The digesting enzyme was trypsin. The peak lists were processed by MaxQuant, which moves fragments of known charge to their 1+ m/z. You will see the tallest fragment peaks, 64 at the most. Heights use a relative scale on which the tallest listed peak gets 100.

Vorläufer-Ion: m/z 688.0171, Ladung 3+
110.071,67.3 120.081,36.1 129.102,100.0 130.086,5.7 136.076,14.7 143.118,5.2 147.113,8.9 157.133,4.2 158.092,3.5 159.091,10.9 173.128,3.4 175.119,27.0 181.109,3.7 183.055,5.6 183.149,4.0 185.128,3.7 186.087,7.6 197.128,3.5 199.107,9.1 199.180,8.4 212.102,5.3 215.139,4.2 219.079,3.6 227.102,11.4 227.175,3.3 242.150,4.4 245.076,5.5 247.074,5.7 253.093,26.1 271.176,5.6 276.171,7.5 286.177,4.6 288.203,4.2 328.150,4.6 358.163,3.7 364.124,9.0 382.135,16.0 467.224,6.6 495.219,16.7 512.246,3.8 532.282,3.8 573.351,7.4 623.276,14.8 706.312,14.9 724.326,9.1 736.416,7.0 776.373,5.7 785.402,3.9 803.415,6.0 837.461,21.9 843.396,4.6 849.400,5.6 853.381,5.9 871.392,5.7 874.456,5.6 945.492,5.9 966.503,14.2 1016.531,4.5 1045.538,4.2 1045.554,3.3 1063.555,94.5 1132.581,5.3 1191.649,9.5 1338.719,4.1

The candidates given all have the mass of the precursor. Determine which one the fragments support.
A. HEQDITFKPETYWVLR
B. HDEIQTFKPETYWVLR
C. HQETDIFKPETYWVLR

B

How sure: 0.99
Peaks accounted for: immonium H = 110.07; immonium F = 120.08; immonium Y = 136.08; y1-NH3 = 158.09; immonium W = 159.09; y1 = 175.12; int. PE-CO = 199.11; int. PE = 227.10; int. IQ = 242.15; int. DE = 245.08; b2 = 253.09; y2-NH3 = 271.18; int. FK = 276.17; y2 = 288.20; int. PET = 328.15; int. DEI = 358.16; b3-H2O = 364.12; b3 = 382.14; a4 = 467.22; b4 = 495.22; y8++ = 532.28; y4 = 573.35; b5 = 623.28; b6-H2O = 706.31; b6 = 724.33; y5 = 736.42; y6 = 837.46; a7 = 843.40; b7-H2O = 853.38; b7 = 871.39; y7 = 966.50; y8-H2O = 1045.55; y8 = 1063.56; y9 = 1191.65; y10 = 1338.72